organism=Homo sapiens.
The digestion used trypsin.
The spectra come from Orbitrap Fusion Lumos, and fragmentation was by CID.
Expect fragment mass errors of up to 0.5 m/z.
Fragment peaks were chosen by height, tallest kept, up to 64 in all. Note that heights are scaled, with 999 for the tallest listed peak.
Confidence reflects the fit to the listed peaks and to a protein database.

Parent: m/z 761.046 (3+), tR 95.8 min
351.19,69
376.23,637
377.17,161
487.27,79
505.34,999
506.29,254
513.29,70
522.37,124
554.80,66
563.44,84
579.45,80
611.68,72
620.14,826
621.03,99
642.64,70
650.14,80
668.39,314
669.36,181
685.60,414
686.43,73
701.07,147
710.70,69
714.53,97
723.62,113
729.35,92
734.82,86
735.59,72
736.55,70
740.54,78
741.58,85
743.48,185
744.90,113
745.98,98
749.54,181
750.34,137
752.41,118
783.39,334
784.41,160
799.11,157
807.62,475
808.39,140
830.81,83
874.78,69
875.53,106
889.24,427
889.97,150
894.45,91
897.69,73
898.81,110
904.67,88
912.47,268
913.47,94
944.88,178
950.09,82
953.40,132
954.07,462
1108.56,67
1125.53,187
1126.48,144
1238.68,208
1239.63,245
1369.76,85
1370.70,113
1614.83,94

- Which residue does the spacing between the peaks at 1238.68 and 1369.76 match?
  The gap comes to 131.08. The residue that fits is methionine (M), residue mass 131.04.

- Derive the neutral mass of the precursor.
  Applying (m/z − 1.00728) × 3 yields 2280.116 Da.

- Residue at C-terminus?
  Lysine, i.e. K.

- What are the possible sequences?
  1. VLAVNQENEQLMEDYEK(tmt) (high)

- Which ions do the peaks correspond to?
  m/z 376.23: y1
m/z 377.17: y1 isotope
m/z 487.27: y2-H2O
m/z 505.34: y2
m/z 506.29: y2 isotope
m/z 513.29: y6-H2O++
m/z 522.37: y6++
m/z 563.44: b10++
m/z 620.14: b11++
m/z 642.64: y8++
m/z 668.39: y3
m/z 669.36: y3 isotope
m/z 685.60: b12++
m/z 783.39: y4
m/z 784.41: y4 isotope
m/z 807.62: b14++
m/z 889.24: b15++
m/z 894.45: y5-H2O
m/z 912.47: y5
m/z 913.47: y5 isotope
m/z 950.09: y13++
m/z 953.40: b16++
m/z 1108.56: b10-NH3
m/z 1125.53: b10
m/z 1126.48: b10 isotope
m/z 1238.68: b11
m/z 1369.76: b12

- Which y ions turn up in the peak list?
  y1, y2, y3, y4, y5, y6, y8 and y13.

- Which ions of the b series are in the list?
  b10, b11, b12, b14, b15 and b16.